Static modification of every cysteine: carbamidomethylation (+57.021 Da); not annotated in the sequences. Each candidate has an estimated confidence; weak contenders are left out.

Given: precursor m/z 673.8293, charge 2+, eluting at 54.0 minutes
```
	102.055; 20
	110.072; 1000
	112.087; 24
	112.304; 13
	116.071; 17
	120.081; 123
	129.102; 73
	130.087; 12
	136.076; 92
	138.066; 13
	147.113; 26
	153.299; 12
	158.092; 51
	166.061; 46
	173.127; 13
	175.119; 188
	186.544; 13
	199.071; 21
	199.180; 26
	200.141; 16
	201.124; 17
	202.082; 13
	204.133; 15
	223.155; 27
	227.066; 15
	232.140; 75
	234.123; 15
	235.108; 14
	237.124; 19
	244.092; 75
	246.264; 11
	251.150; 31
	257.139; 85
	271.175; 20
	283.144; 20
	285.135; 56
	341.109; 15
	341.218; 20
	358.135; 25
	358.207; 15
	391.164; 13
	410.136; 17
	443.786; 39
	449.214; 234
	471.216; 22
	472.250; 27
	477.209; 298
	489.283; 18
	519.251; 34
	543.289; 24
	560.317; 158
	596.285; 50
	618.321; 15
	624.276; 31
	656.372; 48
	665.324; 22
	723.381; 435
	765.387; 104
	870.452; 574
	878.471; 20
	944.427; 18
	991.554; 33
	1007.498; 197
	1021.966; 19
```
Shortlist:
* (pyro)-QDIHFYANSLR [near certain]
Bond coverage: 8 of 10
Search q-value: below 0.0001
Measured neutral mass: 1345.644 Da
Residues the ladder does not order: N8-L10
Peak labels: 110.07 immonium H, 112.09 immonium R-NH3, 120.08 immonium F, 136.08 immonium Y, 158.09 y1-NH3, 173.13 SL-CO internal, 175.12 y1, 199.07 a2, 201.12 SL internal, 202.08 NS internal, 223.16 IH-CO internal, 227.07 b2, 235.11 YA internal, 251.15 IH internal, 257.14 HF-CO internal, 271.18 y2-NH3, 285.14 HF internal, 358.21 y3-NH3, 449.21 a4, 472.25 y4-NH3, 477.21 b4, 489.28 y4, 543.29 y5-NH3, 560.32 y5, 596.29 a5, 618.32 y10++, 624.28 b5, 665.32 parent-NH3++, 723.38 y6, 870.45 y7, 1007.50 y8

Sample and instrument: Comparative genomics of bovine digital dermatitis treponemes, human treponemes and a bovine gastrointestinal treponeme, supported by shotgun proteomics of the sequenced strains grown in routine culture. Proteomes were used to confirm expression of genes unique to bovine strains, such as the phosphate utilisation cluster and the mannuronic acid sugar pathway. The sample: material: cell pellet. The peptides result from digestion with trypsin. Note that the instrument was Q Exactive.